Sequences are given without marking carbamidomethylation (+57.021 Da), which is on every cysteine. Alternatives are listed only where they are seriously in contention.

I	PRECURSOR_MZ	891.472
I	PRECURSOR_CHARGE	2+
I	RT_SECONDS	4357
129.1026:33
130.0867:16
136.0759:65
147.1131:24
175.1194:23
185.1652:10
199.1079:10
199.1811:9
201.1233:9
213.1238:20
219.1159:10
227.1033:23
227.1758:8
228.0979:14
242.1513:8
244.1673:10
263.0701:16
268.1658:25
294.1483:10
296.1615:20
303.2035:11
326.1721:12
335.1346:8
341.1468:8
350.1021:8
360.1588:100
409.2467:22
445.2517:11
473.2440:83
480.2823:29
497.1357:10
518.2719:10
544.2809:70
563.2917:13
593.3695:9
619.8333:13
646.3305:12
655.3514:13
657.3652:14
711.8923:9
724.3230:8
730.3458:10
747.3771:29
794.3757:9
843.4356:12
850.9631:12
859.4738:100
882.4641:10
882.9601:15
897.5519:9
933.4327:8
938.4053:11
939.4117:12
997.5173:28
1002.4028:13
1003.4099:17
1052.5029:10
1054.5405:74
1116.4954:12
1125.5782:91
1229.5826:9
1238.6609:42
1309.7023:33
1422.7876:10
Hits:
* [Formyl]-IAM[Oxidation]LAIAGHLTQQNTR (probable)
Modified residues: formylation on the N-terminus and oxidation on M3
Monoisotopic mass: 1780.9254 Da
Measured neutral mass: 1780.929 Da
Residues whose order the peaks leave open: I1-A2, H9-L10, Q13-T15
Fragment matches: 175.1194 y1; 213.1238 b2; 242.1513 internal IAG; 296.1615 b3-CH4SO; 360.1588 b3; 409.2467 b4-CH4SO; 445.2517 a4; 473.2440 b4; 480.2823 b5-CH4SO; 518.2719 y4; 544.2809 b5; 563.2917 y10²⁺; 593.3695 b6-CH4SO; 619.8333 y11²⁺; 646.3305 y5; 655.3514 y12²⁺; 657.3652 b6; 711.8923 y13²⁺; 730.3458 y6-NH3; 747.3771 y6; 843.4356 y7-NH3; 859.4738 parent-CH4SO²⁺; 882.4641 parent-H2O²⁺; 882.9601 parent-NH3²⁺; 997.5173 y8; 1054.5405 y9; 1125.5782 y10; 1238.6609 y11; 1309.7023 y12; 1422.7876 y13

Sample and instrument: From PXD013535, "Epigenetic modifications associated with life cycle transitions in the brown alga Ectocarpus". The sample was sourced from Ectocarpus siliculosus. Conditions of this sample: strain: Ec32; material: histones from isolated nuclei; extract: acid-extracted histones, SDS-PAGE gel band, protease digest. Cleavage enzyme: trypsin. Precursors were fragmented using HCD; instrument: Q Exactive HF-X.